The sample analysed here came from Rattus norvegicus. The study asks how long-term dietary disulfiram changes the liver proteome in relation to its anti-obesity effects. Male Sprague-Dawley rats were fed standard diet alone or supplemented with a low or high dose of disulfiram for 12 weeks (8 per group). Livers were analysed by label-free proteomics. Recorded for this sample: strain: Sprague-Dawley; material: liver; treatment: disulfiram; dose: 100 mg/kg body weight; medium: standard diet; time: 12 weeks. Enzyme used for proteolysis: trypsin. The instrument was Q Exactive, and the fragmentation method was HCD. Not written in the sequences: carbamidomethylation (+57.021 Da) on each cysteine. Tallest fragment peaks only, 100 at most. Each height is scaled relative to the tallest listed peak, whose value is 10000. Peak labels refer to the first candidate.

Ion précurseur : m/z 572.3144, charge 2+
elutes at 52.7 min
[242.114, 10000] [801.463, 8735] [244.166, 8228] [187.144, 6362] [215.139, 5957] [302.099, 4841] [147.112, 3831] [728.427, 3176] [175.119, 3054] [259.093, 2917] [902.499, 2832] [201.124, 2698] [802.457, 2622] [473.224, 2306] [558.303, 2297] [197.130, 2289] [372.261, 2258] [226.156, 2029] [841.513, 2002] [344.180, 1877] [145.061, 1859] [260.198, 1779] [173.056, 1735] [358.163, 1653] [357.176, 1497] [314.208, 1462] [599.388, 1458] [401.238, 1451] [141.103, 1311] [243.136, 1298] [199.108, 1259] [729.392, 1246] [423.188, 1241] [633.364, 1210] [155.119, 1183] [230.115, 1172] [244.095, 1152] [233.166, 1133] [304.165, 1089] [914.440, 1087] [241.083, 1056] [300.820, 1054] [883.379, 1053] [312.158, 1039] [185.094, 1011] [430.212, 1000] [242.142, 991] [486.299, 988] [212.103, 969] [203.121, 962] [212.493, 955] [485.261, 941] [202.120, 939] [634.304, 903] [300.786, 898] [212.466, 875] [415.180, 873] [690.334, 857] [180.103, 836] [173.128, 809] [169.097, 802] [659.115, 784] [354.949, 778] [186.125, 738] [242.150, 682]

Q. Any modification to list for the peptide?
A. Yes. The peptide carries the following: acetylation on the N-terminus.

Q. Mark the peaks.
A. 147.112 is y1, 226.156 is y2-H2O, 242.114 is b2, 244.166 is y2, 372.261 is y3, 401.238 is y7^2, 423.188 is b4-NH3, 430.212 is internal PAFN, 486.299 is y4, 558.303 is internal PAFNK, 633.364 is y5, 801.463 is y7, 902.499 is y8

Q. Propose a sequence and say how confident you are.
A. (ac)-AQTPAFNKPK
Estimated probability: 99%